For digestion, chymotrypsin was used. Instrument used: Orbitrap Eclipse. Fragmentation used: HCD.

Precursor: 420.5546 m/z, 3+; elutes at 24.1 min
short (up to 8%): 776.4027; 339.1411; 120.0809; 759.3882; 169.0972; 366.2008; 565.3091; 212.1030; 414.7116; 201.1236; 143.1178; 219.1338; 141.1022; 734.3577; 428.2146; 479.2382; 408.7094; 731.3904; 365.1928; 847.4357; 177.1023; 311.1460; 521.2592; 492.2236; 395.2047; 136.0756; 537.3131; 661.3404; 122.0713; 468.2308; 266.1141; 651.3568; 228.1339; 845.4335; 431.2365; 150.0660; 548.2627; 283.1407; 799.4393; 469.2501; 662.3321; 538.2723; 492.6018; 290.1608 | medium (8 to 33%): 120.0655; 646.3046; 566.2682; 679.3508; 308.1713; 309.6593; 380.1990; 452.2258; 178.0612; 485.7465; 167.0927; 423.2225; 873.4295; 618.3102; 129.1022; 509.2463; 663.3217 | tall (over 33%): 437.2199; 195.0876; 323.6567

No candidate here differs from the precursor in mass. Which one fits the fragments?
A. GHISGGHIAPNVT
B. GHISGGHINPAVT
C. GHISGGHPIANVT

Option: B; peptide: GHISGGHINPAVT.

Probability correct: 99%
Annotation: 120.0655: y1, 219.1338: y2, 195.0876: b2, 308.1713: b3, 395.2047: b4, 452.2258: b5, 509.2463: b6, 646.3046: b7, 323.6567: b7²⁺, 759.3882: b8, 380.1990: b8²⁺, 873.4295: b9, 437.2199: b9²⁺, 485.7465: b10²⁺, 521.2592: b11²⁺, 201.1236: y2-H2O, 847.4357: y9-H2O, 468.2308: y10-NH3²⁺, 290.1608: b3-H2O, 428.2146: b9-H2O²⁺, 167.0927: a2, 618.3102: a7, 731.3904: a8, 845.4335: a9, 141.1022: internal-PA-CO, 169.0972: internal-PA, 212.1030: internal-NP, 228.1339: internal-IN, 283.1407: internal-NPA, 339.1411: internal-SGGH, 365.1928: internal-HIN